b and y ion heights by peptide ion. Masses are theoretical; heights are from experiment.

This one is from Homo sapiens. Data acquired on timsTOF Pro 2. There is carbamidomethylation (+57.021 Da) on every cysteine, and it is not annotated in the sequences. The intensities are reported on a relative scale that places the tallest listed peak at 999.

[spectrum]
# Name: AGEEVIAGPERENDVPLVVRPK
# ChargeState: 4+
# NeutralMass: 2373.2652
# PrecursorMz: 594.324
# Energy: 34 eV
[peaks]
258.108 (703) b3
387.151 (500) b4
400.267 (518) y3
404.774 (481) y7 2+
486.219 (601) b5
499.335 (703) y4
598.404 (666) y5
599.304 (351) b6
670.341 (842) b7
711.488 (111) y6
727.362 (759) b8
775.936 (490) y13 2+
808.540 (305) y7
824.462 (435) y14 2+
852.973 (675) y15 2+
888.492 (999) y16 2+
907.609 (638) y8
938.476 (204) b18 2+
945.034 (481) y17 2+
1059.089 (351) y19 2+

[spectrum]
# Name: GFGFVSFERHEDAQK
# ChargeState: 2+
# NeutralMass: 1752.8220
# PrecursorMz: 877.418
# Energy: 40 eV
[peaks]
461.235 (949) y4
590.278 (866) y5
595.287 (982) b6
871.398 (999) b8
1159.549 (416) y9
1246.581 (633) y10
1293.601 (982) b11
1479.665 (682) b13
1492.718 (799) y12

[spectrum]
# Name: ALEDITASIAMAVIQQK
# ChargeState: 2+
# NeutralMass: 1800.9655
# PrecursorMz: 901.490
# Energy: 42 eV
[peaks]
403.230 (495) y3
429.198 (834) b4
516.314 (504) y4
542.282 (999) b5
615.382 (478) y5
643.330 (417) b6
686.420 (174) y6
714.367 (591) b7
817.460 (417) y7
888.497 (895) y8
1001.581 (434) y9
1088.613 (773) y10
1187.598 (469) b12
1260.698 (460) y12
1373.782 (78) y13

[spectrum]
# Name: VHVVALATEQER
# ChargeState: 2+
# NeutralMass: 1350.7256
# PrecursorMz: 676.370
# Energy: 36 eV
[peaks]
336.203 (912) b3
432.220 (673) y3
619.393 (771) b6
662.310 (369) y5
733.348 (304) y6
846.432 (510) y7
917.469 (999) y8
1016.537 (673) y9
1115.605 (358) y10
1177.621 (510) b11

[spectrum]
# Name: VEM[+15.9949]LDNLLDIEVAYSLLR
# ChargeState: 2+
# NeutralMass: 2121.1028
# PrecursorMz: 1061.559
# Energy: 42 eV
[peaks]
376.154 (742) b3
488.319 (533) y4
489.238 (628) b4
604.265 (542) b5
651.382 (495) y5
722.420 (638) y6
821.488 (704) y7
831.392 (999) b7
944.476 (390) b8
950.531 (390) y8
1059.503 (352) b9
1063.615 (228) y9
1172.587 (181) b10
1178.642 (457) y10
1291.726 (447) y11
1400.698 (228) b12
1471.735 (533) b13
1518.853 (228) y13
1633.880 (619) y14

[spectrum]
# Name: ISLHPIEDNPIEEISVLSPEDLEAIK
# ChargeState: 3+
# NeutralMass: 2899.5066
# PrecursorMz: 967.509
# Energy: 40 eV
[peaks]
679.851 (684) b12 2+
707.395 (999) y13 2+
744.372 (917) b13 2+
817.430 (315) y7
844.430 (944) b15 2+
905.473 (123) b8
914.483 (684) y8
941.506 (329) y17 2+
994.023 (575) b18 2+
1001.515 (150) y9
1019.516 (671) b9
1114.599 (698) y10
1116.568 (958) b10
1213.667 (766) y11
1300.699 (452) y12
1487.738 (766) b13

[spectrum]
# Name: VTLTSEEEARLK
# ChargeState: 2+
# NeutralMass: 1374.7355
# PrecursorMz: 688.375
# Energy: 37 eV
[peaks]
415.255 (719) b4
487.335 (160) y4
616.378 (999) y5
745.420 (599) y6
874.463 (735) y7
961.495 (527) y8
1062.543 (576) y9
1175.627 (240) y10
1276.674 (72) y11

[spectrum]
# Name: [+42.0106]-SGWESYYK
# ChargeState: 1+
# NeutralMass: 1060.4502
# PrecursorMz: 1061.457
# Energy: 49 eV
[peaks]
310.176 (984) y2
373.151 (992) b3
473.239 (999) y3
502.193 (775) b4
560.271 (708) y4
589.225 (589) b5
689.314 (574) y5
752.289 (485) b6
875.393 (231) y6
915.352 (432) b7
932.415 (268) y7

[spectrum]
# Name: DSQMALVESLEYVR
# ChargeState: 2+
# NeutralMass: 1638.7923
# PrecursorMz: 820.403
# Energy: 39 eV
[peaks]
331.125 (508) b3
437.251 (442) y3
462.165 (442) b4
533.202 (508) b5
566.293 (999) y4
646.286 (606) b6
679.377 (213) y5
745.355 (410) b7
766.409 (483) y6
874.398 (172) b8
895.452 (581) y7
961.430 (328) b9
994.520 (303) y8
1107.604 (180) y9
1178.642 (516) y10
1203.556 (385) b11
1309.682 (213) y11
1465.688 (131) b13

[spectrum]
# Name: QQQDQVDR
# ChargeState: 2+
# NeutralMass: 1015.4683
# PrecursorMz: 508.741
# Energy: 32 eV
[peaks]
257.124 (370) b2
290.146 (653) y2
389.214 (532) y3
517.273 (725) y4
632.300 (878) y5
760.358 (999) y6
888.417 (838) y7

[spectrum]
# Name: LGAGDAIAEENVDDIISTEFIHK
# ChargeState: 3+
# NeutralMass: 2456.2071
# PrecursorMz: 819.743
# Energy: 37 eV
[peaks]
284.172 (289) y2
299.171 (480) b4
397.256 (467) y3
414.198 (427) b5
431.227 (651) y7 2+
485.235 (355) b6
487.769 (624) y8 2+
544.311 (381) y9 2+
544.324 (460) y4
598.320 (999) b7
659.338 (256) y11 2+
669.357 (624) b8
673.367 (59) y5
765.894 (565) y13 2+
774.414 (605) y6
798.399 (506) b9
861.446 (513) y7
894.936 (519) y15 2+
927.442 (66) b10
930.455 (710) y16 2+
974.531 (421) y8
1022.515 (513) y18 2+
1041.485 (348) b11
1080.029 (197) y19 2+
1087.615 (210) y9
1108.540 (414) y20 2+
1172.569 (690) y22 2+
1255.580 (322) b13
1317.668 (237) y11
1370.607 (197) b14

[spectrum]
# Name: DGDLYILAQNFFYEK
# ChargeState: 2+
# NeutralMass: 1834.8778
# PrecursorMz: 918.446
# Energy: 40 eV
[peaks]
288.083 (956) b3
401.167 (999) b4
439.219 (879) y3
564.230 (413) b5
586.287 (98) y4
677.314 (652) b6
733.356 (467) y5
790.398 (119) b7
847.398 (662) y6
861.435 (380) b8
975.457 (98) y7
989.494 (489) b9
1046.494 (803) y8
1159.578 (456) y9
1272.662 (261) y10